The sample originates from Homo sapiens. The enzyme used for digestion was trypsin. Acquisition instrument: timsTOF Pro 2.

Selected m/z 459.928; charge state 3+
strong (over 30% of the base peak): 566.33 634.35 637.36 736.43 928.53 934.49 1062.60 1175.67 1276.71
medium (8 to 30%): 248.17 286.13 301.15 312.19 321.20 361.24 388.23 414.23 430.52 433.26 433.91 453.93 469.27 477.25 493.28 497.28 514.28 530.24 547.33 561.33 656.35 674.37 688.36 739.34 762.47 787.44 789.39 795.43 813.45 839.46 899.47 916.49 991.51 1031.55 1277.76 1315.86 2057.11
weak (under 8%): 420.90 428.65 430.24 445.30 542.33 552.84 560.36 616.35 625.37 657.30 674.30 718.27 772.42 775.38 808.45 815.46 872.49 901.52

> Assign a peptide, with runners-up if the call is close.
TTLKGDKSWITK (prob. 99%)

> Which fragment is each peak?
y8 934.49
y9 1062.60
y11 1276.71
y10 1175.67
y5 634.35
y8-18 916.49
p-18(3+) 453.93
y4 547.33
y3 361.24
b8-18 813.45
int(LKGD) 414.23
y7-18(2+) 430.24
b11(2+) 616.35

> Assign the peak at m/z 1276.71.
Ion: y11. m/z: 1276.71. Corresponds to the last 11 residues (TLKGDKSWITK), charge 1+.

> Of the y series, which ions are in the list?
y3, y4, y5, y8, y9, y10 and y11.

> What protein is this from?
Zinc finger protein 185 (ZNF185, O15231), residues 33 to 44.